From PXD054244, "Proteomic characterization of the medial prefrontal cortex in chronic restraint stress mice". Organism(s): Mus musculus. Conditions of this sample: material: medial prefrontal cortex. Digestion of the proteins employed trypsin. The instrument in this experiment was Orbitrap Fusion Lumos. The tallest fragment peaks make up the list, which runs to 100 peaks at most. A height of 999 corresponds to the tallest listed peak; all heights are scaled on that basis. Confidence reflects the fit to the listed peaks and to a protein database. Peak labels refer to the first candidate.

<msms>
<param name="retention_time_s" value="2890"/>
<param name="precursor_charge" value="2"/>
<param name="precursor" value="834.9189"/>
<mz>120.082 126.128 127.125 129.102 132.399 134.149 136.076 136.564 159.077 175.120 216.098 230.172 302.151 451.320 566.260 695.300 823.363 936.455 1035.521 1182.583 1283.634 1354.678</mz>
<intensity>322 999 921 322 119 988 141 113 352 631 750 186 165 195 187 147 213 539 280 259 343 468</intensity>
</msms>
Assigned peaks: 120.08 [immonium F]; 159.08 [b2]; 175.12 [y1]; 216.10 [b3]; 566.26 [y4]; 695.30 [y5]; 823.36 [y6]; 936.46 [y7]; 1035.52 [y8]; 1182.58 [y9]; 1283.63 [y10]; 1354.68 [y11]
Candidate: SAGVATFVIQEEFDR
Confidence: low, 50%
Competing matches: SAGVATFVLQEEFDR (low, 50%)